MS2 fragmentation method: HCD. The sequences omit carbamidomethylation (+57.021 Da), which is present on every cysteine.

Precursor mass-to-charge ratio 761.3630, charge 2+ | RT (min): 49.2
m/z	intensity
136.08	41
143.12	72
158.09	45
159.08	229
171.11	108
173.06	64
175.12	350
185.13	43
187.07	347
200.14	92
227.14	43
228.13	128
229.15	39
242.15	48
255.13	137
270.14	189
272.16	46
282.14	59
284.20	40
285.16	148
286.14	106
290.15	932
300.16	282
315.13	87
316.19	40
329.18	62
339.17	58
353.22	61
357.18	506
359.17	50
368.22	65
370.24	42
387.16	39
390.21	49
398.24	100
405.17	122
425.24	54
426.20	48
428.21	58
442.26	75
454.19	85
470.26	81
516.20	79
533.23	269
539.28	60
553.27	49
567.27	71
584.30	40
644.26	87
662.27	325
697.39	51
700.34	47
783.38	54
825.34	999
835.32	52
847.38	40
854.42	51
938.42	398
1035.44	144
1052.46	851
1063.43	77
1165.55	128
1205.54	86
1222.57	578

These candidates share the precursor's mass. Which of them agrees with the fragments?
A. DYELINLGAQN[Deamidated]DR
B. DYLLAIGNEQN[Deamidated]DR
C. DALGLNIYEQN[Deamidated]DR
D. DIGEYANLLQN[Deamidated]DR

Answer: C
Ion types: b and y; matched: 4 for A, 5 for B, 16 for C and 5 for D.

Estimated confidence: confident, 99%
Peak labels: 175.12 y1; 290.15 y2; 405.17 y3; 533.23 y4; 662.27 y5; 825.34 y6; 938.42 y7; 1052.46 y8; 1165.55 y9; 1222.57 y10; 187.07 b2; 300.16 b3; 357.18 b4; 470.26 b5; 584.30 b6; 697.39 b7; 158.09 y1-NH3; 387.16 y3-H2O; 516.20 y4-NH3; 644.26 y5-H2O; 1035.44 y8-NH3; 1205.54 y10-NH3; 282.14 b3-H2O; 339.17 b4-H2O; 567.27 b6-NH3; 159.08 a2; 272.16 a3; 329.18 a4; 442.26 a5; 143.12 internal LG-CO; 171.11 internal LG; 185.13 internal AL; 200.14 internal LN-CO; 228.13 internal LN; 242.15 internal ALG; 284.20 internal LGL; 285.16 internal GLN; 398.24 internal LGLN; 136.08 imm. Y